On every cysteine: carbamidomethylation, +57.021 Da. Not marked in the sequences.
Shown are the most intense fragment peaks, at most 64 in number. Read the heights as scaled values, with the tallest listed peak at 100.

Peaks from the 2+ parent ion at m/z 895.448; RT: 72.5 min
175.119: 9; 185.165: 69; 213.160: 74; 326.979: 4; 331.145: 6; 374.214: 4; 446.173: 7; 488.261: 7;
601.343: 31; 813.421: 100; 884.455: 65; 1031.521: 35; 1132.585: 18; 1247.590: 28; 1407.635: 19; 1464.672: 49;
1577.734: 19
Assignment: IVIGCDTFAPDINGAAR
Match probability: 0.99
Lower-ranked matches: n/a
Mods: only the fixed ones; Backbone bonds with an ion: 12 of 16; Neutral mass: 1788.881 Da; Residues the ladder does not order: I1-V2, P10-D11, G14-A16
Labelled peaks:
y1: 175.119
y4: 374.214
y5: 488.261
y6: 601.343
y8: 813.421
y9: 884.455
y10: 1031.521
y11: 1132.585
y12: 1247.590
y13: 1407.635
y14: 1464.672
y15: 1577.734
b2: 213.160
a2: 185.165
int(IGC): 331.145
int(IGCD): 446.173

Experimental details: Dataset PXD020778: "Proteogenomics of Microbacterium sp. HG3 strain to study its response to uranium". Sample: Microbacterium sp. Conditions of this sample: strain: HG3. Protease: trypsin. Acquired on Q Exactive HF.